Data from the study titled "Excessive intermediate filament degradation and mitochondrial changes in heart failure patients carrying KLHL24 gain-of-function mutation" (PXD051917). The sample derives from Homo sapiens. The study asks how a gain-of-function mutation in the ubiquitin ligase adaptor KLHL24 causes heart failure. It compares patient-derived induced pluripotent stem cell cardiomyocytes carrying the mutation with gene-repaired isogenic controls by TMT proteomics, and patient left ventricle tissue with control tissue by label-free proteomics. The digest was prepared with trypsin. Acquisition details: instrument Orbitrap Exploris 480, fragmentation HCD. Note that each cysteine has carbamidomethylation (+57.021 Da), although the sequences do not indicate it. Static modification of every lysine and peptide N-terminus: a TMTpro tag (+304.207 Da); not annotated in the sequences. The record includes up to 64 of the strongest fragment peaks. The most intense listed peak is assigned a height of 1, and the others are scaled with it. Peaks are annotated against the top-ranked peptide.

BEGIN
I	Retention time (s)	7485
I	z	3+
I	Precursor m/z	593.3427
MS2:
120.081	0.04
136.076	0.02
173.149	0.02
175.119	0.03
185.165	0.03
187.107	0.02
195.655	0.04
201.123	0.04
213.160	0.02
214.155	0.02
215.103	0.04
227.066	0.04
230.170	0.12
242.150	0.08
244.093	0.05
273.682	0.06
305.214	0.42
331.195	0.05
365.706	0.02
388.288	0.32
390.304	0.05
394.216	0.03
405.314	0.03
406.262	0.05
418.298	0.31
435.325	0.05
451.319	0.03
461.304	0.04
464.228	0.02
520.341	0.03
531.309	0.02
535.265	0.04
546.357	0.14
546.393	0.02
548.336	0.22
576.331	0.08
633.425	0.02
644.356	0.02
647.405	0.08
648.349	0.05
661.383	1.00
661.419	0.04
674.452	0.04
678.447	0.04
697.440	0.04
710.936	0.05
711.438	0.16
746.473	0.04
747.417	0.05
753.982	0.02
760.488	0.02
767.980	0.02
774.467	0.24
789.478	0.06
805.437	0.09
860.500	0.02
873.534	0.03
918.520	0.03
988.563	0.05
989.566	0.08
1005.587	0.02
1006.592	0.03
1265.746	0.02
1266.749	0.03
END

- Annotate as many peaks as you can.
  {"y1": 175.119, "intact tag": 305.214, "b1": 406.262, "y4": 464.228, "y5": 535.265, "y6": 648.349, "b4": 661.383, "y7": 747.417, "b6": 805.437, "y8": 860.500, "b7": 918.520}

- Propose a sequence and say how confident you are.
  TPSASGLLVLASAMR
Posterior probability: 99%
Competing matches: none in contention